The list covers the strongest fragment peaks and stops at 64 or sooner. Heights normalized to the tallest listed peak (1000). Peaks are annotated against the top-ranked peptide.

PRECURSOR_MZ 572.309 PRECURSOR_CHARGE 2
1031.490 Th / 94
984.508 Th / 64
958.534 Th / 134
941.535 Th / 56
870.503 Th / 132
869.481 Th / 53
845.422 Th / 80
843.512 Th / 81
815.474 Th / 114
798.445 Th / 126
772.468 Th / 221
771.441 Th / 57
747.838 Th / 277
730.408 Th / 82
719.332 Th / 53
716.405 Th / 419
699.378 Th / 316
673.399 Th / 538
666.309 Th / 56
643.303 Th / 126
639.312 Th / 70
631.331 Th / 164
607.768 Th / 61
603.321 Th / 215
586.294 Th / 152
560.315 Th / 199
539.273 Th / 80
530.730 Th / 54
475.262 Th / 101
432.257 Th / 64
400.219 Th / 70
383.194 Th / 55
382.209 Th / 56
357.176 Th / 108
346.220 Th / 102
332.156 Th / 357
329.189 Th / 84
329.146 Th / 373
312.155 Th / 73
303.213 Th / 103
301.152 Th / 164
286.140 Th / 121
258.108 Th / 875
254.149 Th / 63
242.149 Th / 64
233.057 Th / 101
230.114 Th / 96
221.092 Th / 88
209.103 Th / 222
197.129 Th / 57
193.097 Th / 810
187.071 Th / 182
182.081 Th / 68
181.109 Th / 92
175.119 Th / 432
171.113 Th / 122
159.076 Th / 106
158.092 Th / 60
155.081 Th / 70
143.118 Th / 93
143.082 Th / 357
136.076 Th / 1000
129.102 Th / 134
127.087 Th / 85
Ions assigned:
  175.119 y1
  346.220 y2
  475.262 y3
  603.321 y4
  716.405 y5
  815.474 y6
  143.082 b2
  258.108 b3
  329.146 b4
  158.092 y1-NH3
  586.294 y4-NH3
  699.378 y5-NH3
  798.445 y6-NH3
  869.481 y7-NH3
  984.508 y8-NH3
  230.114 a3
  301.152 a4
  286.140 int(DAV)
  357.176 int(ADAV)
Candidate peptides:
  AADAVLQEK(+43.01)R (confidence 90%)
Monoisotopic mass: 1142.6044 Da
Cleavages seen: 8 of 9
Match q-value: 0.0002
Neutral mass: 1142.603 Da
Stretches of unproven order: none

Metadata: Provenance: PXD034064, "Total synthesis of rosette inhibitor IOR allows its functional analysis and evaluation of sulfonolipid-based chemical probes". Proteolysis: trypsin.